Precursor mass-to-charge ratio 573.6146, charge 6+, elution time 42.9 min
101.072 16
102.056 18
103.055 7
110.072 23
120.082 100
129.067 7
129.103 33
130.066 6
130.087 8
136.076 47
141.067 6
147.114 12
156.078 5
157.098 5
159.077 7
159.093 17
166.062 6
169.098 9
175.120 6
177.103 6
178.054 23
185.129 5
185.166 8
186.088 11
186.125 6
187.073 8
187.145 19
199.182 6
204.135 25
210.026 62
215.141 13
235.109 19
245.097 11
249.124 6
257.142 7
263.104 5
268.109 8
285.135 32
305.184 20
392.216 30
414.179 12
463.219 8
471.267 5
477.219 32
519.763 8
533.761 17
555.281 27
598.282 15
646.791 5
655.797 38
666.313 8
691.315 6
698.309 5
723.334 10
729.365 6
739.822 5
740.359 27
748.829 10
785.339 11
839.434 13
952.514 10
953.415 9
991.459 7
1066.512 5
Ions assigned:
m/z 101.072: imm(Q)
m/z 102.056: imm(E)
m/z 110.072: imm(H)
m/z 120.082: imm(F)
m/z 129.103: y1-H2O
m/z 130.087: y1-NH3
m/z 136.076: imm(Y)
m/z 141.067: int. TG-H2O
m/z 147.114: y1
m/z 157.098: int. VG
m/z 159.077: int. TG
m/z 169.098: int. PA
m/z 185.129: int. AL
m/z 186.088: int. GQ
m/z 186.125: y2-H2O
m/z 187.073: int. DA
m/z 204.135: y2
m/z 235.109: int. DF-CO
m/z 245.097: int. PM(ox)
m/z 257.142: a2
m/z 263.104: int. DF
m/z 285.135: b2
m/z 305.184: y3
m/z 392.216: y4
m/z 414.179: b3
m/z 471.267: int. PM(ox)IL
m/z 477.219: b8++
m/z 533.761: b9++
m/z 555.281: y5
m/z 598.282: b10++
m/z 646.791: b11-H2O++
m/z 655.797: b11++
m/z 666.313: y6-NH3
m/z 691.315: b12++
m/z 698.309: b5
m/z 723.334: y7-NH3
m/z 739.822: b13-H2O++
m/z 740.359: y7
m/z 748.829: b13++
m/z 785.339: b6
m/z 839.434: y8
m/z 952.514: y9
m/z 1066.512: b9
Candidates:
#1 FHEFHSPALEDADFENKPM(ox)ILLVGQYSTGK (99%)
Modified residues: oxidation on M19; Elemental formula: C156H230N38O48S; Calculated mass: 3435.6445 Da; Precursor mass error: -0.2 ppm; Backbone bonds with an ion: 18 of 29; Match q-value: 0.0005; Source protein: EH domain-containing protein 4 (EHD4, Q9H223); Organism: Homo sapiens

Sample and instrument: Species of origin: Homo sapiens. Conditions of this sample: strain: HEK293T; material: cell lysate; genotype: Flag empty vector; treatment: bait: none (Flag empty vector control); extract: anti-FLAG M2 immunoprecipitation, whole gel lane. Enzymatic digestion was performed using trypsin. Acquisition: HCD on Q Exactive HF.